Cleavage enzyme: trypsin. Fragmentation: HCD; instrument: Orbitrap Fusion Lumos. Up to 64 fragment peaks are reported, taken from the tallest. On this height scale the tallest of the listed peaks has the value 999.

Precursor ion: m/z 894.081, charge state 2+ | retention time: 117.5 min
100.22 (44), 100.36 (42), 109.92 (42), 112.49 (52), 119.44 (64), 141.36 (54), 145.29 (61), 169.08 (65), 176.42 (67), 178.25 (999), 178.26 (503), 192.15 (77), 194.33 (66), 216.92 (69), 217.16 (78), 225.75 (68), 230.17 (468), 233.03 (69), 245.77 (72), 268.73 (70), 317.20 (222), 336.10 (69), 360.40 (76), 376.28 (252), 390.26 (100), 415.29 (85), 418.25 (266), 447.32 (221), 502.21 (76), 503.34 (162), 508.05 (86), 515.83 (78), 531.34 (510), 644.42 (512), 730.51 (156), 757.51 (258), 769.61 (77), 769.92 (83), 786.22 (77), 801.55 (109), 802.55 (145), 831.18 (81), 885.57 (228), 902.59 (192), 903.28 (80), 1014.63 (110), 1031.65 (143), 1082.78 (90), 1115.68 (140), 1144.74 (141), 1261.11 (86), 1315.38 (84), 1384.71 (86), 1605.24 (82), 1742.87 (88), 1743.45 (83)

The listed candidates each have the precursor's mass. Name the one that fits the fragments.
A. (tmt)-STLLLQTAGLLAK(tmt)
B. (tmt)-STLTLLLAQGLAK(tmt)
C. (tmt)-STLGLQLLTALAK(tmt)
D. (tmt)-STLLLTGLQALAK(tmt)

Answer: A
Series b and y, matched ions: 12 for A, 5 for B, 5 for C and 8 for D.

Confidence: 0.99
Annotated peaks: 376.28 (y1), 447.32 (y2), 730.51 (y5), 801.55 (y6), 902.59 (y7), 515.83 (y8 2+), 317.20 (b1), 418.25 (b2), 531.34 (b3), 644.42 (b4), 757.51 (b5), 885.57 (b6), 390.26 (a2), 503.34 (a3), 230.17 (whole tag)